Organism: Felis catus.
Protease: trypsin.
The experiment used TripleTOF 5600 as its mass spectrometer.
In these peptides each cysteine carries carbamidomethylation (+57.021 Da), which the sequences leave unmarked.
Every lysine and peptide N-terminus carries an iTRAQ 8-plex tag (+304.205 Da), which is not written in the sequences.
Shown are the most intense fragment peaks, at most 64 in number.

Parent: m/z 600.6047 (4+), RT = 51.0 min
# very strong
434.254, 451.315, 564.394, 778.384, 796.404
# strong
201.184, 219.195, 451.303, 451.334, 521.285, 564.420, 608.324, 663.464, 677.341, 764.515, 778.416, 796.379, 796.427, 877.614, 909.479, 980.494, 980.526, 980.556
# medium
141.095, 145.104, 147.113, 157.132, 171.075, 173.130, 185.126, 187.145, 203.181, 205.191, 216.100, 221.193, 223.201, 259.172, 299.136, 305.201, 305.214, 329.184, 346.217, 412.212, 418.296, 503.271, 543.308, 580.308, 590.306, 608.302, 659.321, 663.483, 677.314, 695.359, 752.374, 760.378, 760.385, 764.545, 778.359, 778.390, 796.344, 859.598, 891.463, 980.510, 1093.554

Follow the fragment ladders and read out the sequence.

The neutral mass is 2398.390 Da for the 4+ precursor at m/z 600.6047.

The y-ion series, read from the C-terminus, with a start of 19.018 (water plus a proton):
y1 451.315: +432.297 = K(+304.21)
y2 564.394: +113.079 = L/I
y3 663.464: +99.070 = V
y4 764.515: +101.051 = T
y5 877.614: +113.099 = L/I
What remains between the final y ion and the whole peptide (MH+)? 1521.78 = a stretch that the mass alone does not identify

b ladder from the N-terminus, baseline proton = 1.007:
b1 434.254: +433.247 = E with the terminal +304.21
b2 521.285: +87.031 = S
b3 608.324: +87.039 = S
b4 695.359: +87.035 = S
b5 796.404: +101.045 = T
b6 909.479: +113.075 = L/I
b7 980.526: +71.047 = A

Between the cleavages of b 980.526 and y 877.614, by the precursor mass: 542.26 = a stretch that the mass alone does not identify

Partial sequence: ESSSTLA[542.26]LTVLK. Read L as L or I.

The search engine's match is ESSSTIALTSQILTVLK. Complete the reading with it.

542.26 = LTSQI (calculated 542.306)
The peptide's calculated mass is 2398.414 Da.

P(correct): 99%
Peaks accounted for: y1 451.315 | y2 564.394 | y3 663.464 | y4 764.515 | y5 877.614 | b1 434.254 | b2 521.285 | b3 608.324 | b4 695.359 | b5 796.404 | b6 909.479 | b7 980.526 | y5-H2O 859.598 | b2-H2O 503.271 | b3-H2O 590.306 | b4-H2O 677.341 | b5-H2O 778.390 | b6-H2O 891.463 | int(IA-CO) 157.132 | int(IA) 185.126 | cleaved tag 305.214